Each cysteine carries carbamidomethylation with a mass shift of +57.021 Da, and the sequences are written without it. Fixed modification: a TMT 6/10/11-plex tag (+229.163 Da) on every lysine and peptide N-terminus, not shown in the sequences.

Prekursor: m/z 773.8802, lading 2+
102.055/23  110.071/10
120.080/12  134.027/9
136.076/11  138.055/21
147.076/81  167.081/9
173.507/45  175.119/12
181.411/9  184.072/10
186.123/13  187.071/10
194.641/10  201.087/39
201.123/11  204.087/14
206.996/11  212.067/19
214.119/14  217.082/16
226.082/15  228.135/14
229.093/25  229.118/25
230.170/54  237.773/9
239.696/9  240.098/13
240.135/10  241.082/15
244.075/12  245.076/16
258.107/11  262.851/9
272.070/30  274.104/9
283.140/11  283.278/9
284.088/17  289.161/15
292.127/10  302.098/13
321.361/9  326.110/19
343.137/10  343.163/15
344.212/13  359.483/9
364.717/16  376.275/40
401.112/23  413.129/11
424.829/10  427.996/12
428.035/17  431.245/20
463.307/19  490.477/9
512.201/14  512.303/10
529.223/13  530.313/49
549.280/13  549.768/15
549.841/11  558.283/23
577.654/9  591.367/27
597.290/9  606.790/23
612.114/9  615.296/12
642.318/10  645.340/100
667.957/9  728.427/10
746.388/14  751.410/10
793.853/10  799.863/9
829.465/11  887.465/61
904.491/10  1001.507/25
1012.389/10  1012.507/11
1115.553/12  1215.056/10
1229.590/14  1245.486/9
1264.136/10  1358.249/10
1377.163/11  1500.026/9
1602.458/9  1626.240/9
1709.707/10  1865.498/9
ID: NSVDELNNNVEA
Estimated probability: 99%
PTMs: only the fixed ones
Monoisotopic mass: 1545.7474 Da
Precursor error: -1.0 ppm
Bonds covered: 8 of 11
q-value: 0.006
Neutral mass: 1545.746 Da
Cleavage: one end was not made by the enzyme
Peak annotations: 645.340 is b4, 887.465 is b6, 230.170 is whole tag, 530.313 is b3, 201.087 is y2-H2O, 1001.507 is b7, 102.055 is Imm-E, 431.245 is b2, 343.163 is int NVE, 1229.590 is b9, 529.223 is y5-NH3, 344.212 is b1, 1115.553 is b8, 343.137 is int NNN, 512.303 is b3-H2O

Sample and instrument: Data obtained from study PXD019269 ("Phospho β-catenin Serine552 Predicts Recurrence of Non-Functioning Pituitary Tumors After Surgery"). Species of origin: Homo sapiens. Phosphoproteomic comparison of non-functioning pituitary neuroendocrine tumours grouped as non-invasive/non-recurrent, invasive and recurrent, aiming to find phosphorylation markers of recurrence after surgery. Tumour lysates were pooled per subgroup, TMT 4-plex labelled, combined, fractionated into 12 fractions and each fraction run in duplicate. Sample conditions: material: pituitary tumour tissue; clinical group: non-functioning pituitary tumour; extract: TiO2 phosphopeptide enrichment; tmt channels: non-invasive/non-recurrent (126), invasive (127, 129), recurrent (130); fraction: bRPLC fraction 3. Proteins were subjected to digestion with trypsin. For these measurements the instrument was LTQ Orbitrap and fragmentation was done by HCD.